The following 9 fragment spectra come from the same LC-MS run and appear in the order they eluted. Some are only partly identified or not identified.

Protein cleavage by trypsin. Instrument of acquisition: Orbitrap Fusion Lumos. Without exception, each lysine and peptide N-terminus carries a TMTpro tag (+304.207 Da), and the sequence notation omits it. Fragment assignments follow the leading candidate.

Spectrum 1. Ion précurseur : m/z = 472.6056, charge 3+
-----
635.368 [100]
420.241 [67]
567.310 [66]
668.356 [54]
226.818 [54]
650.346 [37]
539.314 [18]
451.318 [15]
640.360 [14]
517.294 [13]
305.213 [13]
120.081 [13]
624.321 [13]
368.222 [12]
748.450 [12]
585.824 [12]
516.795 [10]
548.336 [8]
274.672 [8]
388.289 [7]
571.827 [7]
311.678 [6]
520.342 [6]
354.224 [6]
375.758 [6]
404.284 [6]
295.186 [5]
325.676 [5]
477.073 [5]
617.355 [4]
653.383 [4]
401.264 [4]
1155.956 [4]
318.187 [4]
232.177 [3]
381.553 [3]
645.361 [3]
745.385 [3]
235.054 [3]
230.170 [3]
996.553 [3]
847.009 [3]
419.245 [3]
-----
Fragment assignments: {"imm. F": 120.081, "tag ion": 305.213, "y3²⁺": 318.187, "b1": 420.241, "y1": 451.318, "y2": 520.342, "a2": 539.314, "b2": 567.310, "y3-H2O": 617.355, "y3": 635.368, "a3": 640.360, "b3-H2O": 650.346, "b3": 668.356, "y4": 748.450}
Candidates, best first:
  DFTIDS(-h2o)K (confidence 65%)
  DFTID(-h2o)SK (confidence 20%)
The fragments leave the site open.

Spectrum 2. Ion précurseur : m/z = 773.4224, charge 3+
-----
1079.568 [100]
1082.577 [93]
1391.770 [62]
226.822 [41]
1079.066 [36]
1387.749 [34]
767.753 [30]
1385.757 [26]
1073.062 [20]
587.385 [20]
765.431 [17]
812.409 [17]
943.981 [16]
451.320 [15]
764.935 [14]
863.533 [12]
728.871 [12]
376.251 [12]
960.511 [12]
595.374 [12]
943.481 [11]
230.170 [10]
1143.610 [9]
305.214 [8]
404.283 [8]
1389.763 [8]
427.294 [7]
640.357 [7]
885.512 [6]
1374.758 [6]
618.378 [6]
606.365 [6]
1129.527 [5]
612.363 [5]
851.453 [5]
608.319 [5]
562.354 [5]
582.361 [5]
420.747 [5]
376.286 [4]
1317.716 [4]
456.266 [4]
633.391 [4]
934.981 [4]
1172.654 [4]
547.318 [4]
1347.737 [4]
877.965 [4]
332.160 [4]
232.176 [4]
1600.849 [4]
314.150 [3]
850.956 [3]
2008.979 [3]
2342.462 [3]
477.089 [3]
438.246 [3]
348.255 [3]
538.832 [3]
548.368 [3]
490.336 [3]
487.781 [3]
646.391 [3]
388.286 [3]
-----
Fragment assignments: {"tag ion": 305.214, "a1": 348.255, "b1": 376.251, "y1": 451.320, "y7²⁺": 538.832, "y2": 582.361, "y8²⁺": 595.374, "b3": 618.378, "prec-NH3³⁺": 767.753, "b13²⁺": 812.409, "y13²⁺": 850.956, "y13²⁺ isotope": 851.453, "y5": 863.533, "b8": 1129.527}
Candidates, best first:
  ALEGDTSEIGRPAIMK with a sodium ion in place of a proton (+21.982 Da) (unlocalised) (confidence 75%)

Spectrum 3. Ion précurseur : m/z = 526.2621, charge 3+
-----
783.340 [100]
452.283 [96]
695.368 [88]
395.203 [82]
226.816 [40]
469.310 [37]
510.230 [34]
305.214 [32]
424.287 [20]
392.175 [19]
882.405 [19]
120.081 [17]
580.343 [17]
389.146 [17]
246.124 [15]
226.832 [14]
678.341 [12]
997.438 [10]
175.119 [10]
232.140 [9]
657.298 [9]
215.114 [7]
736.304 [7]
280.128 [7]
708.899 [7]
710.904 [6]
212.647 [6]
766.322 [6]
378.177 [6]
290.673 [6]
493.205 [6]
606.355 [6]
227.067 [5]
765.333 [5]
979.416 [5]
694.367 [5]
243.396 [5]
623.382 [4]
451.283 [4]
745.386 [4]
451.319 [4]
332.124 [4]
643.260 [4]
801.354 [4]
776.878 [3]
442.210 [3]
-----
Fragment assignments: {"imm. F": 120.081, "y1": 175.119, "y2-NH3": 215.114, "y2": 232.140, "tag ion": 305.214, "int(S(-h2o)FD)": 332.124, "y3-NH3": 378.177, "int(GS(-h2o)FD)": 389.146, "y7²⁺": 392.175, "y3": 395.203, "a1": 424.287, "b1": 452.283, "y4-NH3": 493.205, "y4": 510.230, "b2": 580.343, "y5": 657.298, "b3-NH3": 678.341, "b3": 695.368, "y7-H2O": 765.333, "y7-NH3": 766.322, "y7": 783.340, "y8": 882.405, "y9": 997.438}
Candidates, best first:
  FQDVGS(-h2o)FDYGR (confidence 90%)

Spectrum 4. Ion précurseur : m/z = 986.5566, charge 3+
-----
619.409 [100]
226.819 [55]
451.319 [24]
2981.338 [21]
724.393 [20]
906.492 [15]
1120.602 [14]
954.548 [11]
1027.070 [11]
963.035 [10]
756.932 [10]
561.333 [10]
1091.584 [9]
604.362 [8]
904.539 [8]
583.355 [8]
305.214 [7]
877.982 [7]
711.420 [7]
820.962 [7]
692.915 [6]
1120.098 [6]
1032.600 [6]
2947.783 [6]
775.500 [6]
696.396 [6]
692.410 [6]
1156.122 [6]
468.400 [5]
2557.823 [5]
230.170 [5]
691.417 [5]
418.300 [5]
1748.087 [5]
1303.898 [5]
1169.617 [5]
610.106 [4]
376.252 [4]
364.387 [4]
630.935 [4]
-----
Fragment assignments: {"tag ion": 305.214, "b1": 418.300, "y1": 451.319, "b5²⁺": 583.355, "b3": 604.362, "y3": 619.409, "b7²⁺": 692.410, "b7²⁺ isotope": 692.915, "b8²⁺": 756.932, "y5": 775.500, "b9²⁺": 820.962, "b10²⁺": 877.982, "y6": 904.539, "b11²⁺": 906.492, "b12²⁺": 963.035, "b13²⁺": 1027.070, "y7": 1032.600, "b14²⁺": 1091.584, "b15²⁺": 1120.098, "b15²⁺ isotope": 1120.602}
Candidates, best first:
  LADKEFAEQNGLQEGVPAK with an M+1 precursor (confidence 99%)

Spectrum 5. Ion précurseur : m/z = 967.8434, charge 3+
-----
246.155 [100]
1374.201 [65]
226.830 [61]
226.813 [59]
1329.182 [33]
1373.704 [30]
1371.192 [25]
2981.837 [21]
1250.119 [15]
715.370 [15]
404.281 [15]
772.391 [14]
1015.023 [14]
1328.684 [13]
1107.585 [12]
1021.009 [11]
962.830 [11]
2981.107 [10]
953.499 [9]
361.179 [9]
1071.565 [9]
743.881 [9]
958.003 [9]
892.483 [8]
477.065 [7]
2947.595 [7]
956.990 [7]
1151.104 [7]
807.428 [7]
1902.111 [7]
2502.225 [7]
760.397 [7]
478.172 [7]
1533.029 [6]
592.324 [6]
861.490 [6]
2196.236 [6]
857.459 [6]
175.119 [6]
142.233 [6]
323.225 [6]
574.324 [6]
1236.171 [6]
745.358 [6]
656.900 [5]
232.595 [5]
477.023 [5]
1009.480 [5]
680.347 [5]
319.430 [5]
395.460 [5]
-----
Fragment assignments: {"y1": 175.119, "y2": 246.155, "y3": 361.179, "b1": 404.281, "y8": 760.397, "b13²⁺": 807.428, "b5": 861.490, "b15²⁺": 892.483, "b16²⁺": 958.003, "b17²⁺": 1015.023, "y21²⁺": 1021.009, "b18²⁺": 1071.565, "b24²⁺": 1328.684, "b24²⁺ isotope": 1329.182}
Candidates, best first:
  VNTIEERPGGAANVAMNIASLGAN(deam)AR (confidence 90%)

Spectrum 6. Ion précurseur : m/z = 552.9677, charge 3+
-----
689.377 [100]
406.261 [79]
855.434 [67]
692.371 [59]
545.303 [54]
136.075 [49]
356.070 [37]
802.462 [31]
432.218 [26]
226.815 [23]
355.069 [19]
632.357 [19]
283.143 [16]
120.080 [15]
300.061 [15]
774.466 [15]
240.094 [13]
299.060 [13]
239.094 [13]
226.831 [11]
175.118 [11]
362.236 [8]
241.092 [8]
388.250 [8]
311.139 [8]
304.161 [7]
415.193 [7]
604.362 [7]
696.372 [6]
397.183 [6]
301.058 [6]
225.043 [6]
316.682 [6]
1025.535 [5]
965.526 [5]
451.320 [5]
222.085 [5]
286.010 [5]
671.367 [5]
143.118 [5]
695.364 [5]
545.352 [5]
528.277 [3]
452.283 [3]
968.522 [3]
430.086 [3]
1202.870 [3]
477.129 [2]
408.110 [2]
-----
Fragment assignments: {"imm. F": 120.080, "imm. Y": 136.075, "y1": 175.118, "int(YF-CO)": 283.143, "y2": 304.161, "int(YF)": 311.139, "b1": 406.261, "y3-NH3": 415.193, "y3": 432.218, "y4-NH3": 528.277, "y4": 545.303, "a3": 604.362, "b3": 632.357, "b4-H2O": 671.367, "b4": 689.377, "y5": 692.371, "a5": 774.466, "b5": 802.462, "y6": 855.434, "b6": 965.526, "y7": 968.522, "y8": 1025.535}
Candidates, best first:
  TPEGIYFLQER (confidence 95%)

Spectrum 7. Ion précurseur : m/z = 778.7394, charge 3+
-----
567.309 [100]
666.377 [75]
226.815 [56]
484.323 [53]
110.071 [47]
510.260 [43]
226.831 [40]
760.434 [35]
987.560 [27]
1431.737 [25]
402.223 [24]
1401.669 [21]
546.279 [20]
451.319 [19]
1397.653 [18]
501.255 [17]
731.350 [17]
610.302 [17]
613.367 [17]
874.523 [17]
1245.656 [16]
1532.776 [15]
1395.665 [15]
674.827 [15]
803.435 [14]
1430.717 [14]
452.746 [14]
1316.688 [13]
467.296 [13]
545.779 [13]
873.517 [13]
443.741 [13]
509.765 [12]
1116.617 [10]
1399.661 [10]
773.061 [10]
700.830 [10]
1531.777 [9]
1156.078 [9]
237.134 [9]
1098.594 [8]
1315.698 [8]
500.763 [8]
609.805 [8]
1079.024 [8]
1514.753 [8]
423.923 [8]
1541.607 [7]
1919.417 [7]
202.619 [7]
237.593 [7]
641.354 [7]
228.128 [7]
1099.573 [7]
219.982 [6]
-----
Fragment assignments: {"imm. H": 110.071, "int(VH)": 237.134, "b4²⁺": 402.223, "b5-H2O²⁺": 443.741, "b5²⁺": 452.746, "y4-NH3": 467.296, "y4": 484.323, "b6-H2O²⁺": 500.763, "b6-NH3²⁺": 501.255, "b6²⁺": 509.765, "b2": 567.309, "b8²⁺": 609.805, "y5": 613.367, "b3": 666.377, "b10²⁺": 731.350, "y6": 760.434, "prec-NH3³⁺": 773.061, "b4": 803.435, "y7": 873.517, "y8": 987.560, "y9-H2O": 1098.594, "y9-NH3": 1099.573, "y9": 1116.617, "y10": 1245.656, "y11": 1316.688, "y12": 1430.717, "y13-NH3": 1514.753, "y13": 1531.777, "y13 isotope": 1532.776}
Candidates, best first:
  FDVHTNAEQ(deam)NLFEPIVR (confidence 80%)
  FDVHTN(deam)AEQNLFEPIVR (confidence 10%)
  FDVHTNAEQN(deam)LFEPIVR (confidence 5%)
The fragments leave the site open.

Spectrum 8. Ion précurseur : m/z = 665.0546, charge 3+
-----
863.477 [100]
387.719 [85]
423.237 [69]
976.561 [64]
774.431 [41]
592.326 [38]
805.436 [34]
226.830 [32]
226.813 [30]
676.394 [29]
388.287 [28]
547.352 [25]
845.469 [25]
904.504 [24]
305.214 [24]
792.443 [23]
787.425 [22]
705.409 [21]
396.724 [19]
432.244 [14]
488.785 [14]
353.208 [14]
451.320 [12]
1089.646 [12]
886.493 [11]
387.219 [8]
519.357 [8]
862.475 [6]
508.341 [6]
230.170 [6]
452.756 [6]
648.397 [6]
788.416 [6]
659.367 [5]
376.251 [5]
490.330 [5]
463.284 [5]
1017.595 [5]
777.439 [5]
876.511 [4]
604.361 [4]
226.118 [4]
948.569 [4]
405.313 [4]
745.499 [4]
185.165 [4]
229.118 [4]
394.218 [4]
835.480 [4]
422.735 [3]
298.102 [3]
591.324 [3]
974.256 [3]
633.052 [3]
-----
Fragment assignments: {"int(VE)": 229.118, "int(EE(-h2o)G)": 298.102, "tag ion": 305.214, "b1": 376.251, "y5-H2O²⁺": 394.218, "y1": 451.320, "y6²⁺": 452.756, "b2": 463.284, "y2-H2O": 490.330, "y2": 508.341, "y3-H2O": 547.352, "b3": 592.326, "y4": 676.394, "b4": 705.409, "b5-H2O": 774.431, "y5-H2O": 787.425, "y5-NH3": 788.416, "b5": 792.443, "y5": 805.436, "a6": 835.480, "b6-H2O": 845.469, "b6": 863.477, "y6-H2O": 886.493, "y6": 904.504, "a7": 948.569, "b7": 976.561, "y7": 1017.595, "b8": 1089.646}
Candidates, best first:
  ASEISALIVEE(-h2o)GGK (confidence 45%)

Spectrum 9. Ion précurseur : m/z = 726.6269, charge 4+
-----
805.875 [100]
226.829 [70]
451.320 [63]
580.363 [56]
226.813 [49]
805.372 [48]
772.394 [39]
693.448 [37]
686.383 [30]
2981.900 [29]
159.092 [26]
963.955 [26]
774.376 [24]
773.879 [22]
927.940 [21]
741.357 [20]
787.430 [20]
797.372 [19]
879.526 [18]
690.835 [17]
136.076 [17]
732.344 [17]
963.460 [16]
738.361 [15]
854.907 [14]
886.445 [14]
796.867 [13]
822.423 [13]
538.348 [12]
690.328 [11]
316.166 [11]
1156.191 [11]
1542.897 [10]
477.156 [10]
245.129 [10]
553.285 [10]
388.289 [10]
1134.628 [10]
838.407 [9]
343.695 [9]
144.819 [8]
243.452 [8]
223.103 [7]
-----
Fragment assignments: {"imm. W": 159.092, "int(PF)": 245.129, "int(PFA)": 316.166, "y1": 451.320, "y2": 580.363, "b9²⁺": 690.835, "y3": 693.448, "b10-H2O²⁺": 732.344, "b10²⁺": 741.357, "b11-H2O²⁺": 796.867, "b11-NH3²⁺": 797.372, "b11²⁺": 805.875, "y4": 879.526, "b13²⁺": 927.940, "b14²⁺": 963.460, "b14²⁺ isotope": 963.955}
Candidates, best first:
  RQ(deam)QEM(ox)EAADTEPFAVWLEK (confidence 45%)
  RQQ(deam)EM(ox)EAADTEPFAVWLEK (confidence 45%)
The fragments leave the site open.